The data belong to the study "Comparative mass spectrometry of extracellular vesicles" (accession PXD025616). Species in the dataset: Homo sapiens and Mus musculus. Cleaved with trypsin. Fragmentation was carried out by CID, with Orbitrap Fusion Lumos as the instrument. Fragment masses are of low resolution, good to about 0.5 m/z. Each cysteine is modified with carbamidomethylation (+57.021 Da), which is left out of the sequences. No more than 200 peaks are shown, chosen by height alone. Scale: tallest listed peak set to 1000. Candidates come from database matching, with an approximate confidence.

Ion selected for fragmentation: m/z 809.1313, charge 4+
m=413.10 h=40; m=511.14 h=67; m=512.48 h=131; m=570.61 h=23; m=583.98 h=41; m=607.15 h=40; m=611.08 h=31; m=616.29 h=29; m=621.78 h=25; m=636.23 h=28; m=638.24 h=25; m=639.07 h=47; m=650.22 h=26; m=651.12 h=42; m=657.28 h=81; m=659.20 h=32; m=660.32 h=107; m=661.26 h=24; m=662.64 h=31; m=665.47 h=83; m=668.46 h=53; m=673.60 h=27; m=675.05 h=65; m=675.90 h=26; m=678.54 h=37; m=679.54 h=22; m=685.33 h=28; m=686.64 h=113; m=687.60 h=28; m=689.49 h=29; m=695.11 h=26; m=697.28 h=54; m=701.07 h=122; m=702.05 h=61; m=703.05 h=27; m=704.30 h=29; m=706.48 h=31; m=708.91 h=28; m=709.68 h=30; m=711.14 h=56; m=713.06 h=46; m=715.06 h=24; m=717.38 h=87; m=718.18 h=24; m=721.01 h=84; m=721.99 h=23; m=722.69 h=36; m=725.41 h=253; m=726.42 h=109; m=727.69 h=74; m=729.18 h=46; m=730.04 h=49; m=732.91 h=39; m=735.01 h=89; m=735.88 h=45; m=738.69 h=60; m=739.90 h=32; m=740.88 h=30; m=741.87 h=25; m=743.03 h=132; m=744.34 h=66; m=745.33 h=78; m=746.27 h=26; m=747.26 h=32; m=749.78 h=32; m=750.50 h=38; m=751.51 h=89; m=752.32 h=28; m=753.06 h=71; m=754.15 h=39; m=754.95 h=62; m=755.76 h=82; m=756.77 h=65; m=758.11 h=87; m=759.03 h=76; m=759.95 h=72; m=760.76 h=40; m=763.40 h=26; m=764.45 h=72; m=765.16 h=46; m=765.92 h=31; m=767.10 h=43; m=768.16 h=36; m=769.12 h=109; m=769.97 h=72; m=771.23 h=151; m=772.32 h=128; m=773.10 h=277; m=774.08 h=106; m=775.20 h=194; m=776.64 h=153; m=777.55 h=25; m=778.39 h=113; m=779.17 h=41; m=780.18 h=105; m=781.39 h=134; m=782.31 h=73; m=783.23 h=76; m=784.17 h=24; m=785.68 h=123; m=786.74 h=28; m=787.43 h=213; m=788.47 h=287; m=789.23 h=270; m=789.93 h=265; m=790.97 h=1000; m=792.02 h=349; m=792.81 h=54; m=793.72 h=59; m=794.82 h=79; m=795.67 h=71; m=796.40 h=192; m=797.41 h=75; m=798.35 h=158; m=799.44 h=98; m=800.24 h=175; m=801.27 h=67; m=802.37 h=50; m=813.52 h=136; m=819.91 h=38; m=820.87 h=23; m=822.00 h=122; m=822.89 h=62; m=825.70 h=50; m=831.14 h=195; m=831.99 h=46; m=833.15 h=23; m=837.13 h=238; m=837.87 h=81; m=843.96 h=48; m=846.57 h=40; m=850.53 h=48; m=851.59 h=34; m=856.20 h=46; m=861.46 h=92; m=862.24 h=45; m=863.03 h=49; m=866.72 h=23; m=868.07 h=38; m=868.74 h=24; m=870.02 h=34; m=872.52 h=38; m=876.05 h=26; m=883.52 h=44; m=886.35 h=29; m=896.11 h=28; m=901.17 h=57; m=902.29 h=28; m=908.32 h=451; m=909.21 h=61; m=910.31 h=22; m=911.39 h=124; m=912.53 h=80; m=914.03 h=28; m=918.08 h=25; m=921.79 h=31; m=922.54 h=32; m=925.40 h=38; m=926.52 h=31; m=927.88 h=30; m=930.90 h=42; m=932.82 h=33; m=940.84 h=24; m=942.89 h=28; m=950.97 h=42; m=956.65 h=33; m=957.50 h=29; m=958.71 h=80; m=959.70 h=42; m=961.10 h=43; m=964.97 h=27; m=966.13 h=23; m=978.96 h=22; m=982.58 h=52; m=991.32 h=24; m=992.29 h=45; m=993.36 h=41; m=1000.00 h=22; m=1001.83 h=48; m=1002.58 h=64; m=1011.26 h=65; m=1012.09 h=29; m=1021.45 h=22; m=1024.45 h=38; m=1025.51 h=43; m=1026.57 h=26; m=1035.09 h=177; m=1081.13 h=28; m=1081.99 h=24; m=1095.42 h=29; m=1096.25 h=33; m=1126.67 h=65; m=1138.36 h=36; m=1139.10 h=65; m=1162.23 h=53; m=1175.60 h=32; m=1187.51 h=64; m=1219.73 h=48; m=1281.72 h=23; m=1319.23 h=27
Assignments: y5 at 512.48 | y7 +GR at 725.41 | y8 +A at 796.40 | y9 +D at 911.39 | y15++ at 787.43 | b8 at 861.46 | b14++ at 717.38 | b16++ +NL at 831.14 | b21+++ at 751.51 | b22+++ +A at 775.20 | b23+++ +D at 813.52 | b26+++ +AGR at 908.32 | b30+++ at 1035.09 | b16-H2O++ at 822.00 | y8-H2O or y15-H2O++ at 778.39 | y18++ or b9 at 958.71 | y7 M+1 at 726.42 | y8 M+1 at 797.41 | y9 M+1 at 912.53
What it could be:
* VTTRMGNTPDSASDNLGFRCAADAGRPPGEL (99%)
Molecular formula: C132H213N43O48S2
Calculated mass: 3232.4990 Da
Bonds covered: 9 of 30
Protein: Inactive C-alpha-formylglycine-generating enzyme 2 (SUMF2, Q8NBJ7)
Protein's organism: Homo sapiens
Neutral mass: 3232.496 Da
Residues whose order the peaks leave open: V1-T8, P9-D14, N15-L16, G17-A21, G25-R26, P27-E30